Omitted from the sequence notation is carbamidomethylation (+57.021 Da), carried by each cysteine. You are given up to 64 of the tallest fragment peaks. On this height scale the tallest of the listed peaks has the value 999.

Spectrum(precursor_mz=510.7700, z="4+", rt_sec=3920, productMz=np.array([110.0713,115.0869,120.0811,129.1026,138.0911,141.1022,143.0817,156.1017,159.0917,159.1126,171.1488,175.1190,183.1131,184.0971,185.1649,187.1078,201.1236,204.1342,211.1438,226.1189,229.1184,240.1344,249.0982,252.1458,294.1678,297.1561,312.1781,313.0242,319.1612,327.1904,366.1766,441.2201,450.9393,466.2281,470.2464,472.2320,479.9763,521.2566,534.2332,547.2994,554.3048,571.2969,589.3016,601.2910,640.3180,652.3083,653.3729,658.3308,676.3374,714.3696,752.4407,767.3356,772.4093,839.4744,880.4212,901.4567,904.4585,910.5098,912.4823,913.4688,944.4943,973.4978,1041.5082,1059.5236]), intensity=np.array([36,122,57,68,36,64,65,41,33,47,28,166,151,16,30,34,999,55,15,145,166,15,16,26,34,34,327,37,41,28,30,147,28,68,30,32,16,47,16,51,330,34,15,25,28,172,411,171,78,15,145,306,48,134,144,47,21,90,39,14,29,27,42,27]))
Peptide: DLEGFRVSPQASVVLEHR at M+1
P(correct): 65%
Alternatives: DLEGFRVSPQ[Deamidated]ASVVLEHR (25%)
The extra dalton could be deamidation or an isotope peak.
Annotation, taking the likeliest candidate:
110.07  immonium H
120.08  immonium F
159.11  VS-CO internal
175.12  y1
187.11  VS internal
201.12  a2
226.12  PQ internal
229.12  b2
294.17  y2-H2O
297.16  PQA internal
312.18  y2
327.19  y5++
441.22  y3
554.30  y4
653.37  y5
752.44  y6
839.47  y7
904.46  b8
910.51  y8

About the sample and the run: Source species: Homo sapiens. Proteolytic enzyme: trypsin. Which fragmentation method? HCD.